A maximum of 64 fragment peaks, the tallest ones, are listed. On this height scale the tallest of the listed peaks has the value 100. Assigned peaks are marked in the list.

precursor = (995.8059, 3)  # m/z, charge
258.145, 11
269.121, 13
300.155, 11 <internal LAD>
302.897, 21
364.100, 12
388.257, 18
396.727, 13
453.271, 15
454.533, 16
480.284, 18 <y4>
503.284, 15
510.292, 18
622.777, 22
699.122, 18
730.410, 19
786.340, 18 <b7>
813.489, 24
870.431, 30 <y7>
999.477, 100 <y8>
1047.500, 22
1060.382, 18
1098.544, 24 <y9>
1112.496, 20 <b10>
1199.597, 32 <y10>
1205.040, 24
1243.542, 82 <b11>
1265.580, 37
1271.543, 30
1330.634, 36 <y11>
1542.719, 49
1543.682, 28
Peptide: GLTDDFHPTQMLADIMTVEENFGYLK (high, 90%)
Formula: C133H201N31O43S2
Precursor mass error: +0.8 ppm
Intensity explained: 46%
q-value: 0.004
Observed mass: 2984.396 Da
Order not fixed by the main ion series: G1-H7, P8-Q10, L12-I15, E20-F22, G23-K26

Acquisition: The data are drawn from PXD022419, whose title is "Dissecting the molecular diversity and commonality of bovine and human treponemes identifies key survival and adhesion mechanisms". Sample conditions: organism: Treponema phagedenis; material: cell pellet. For digestion, trypsin was used. Acquisition instrument: Q Exactive.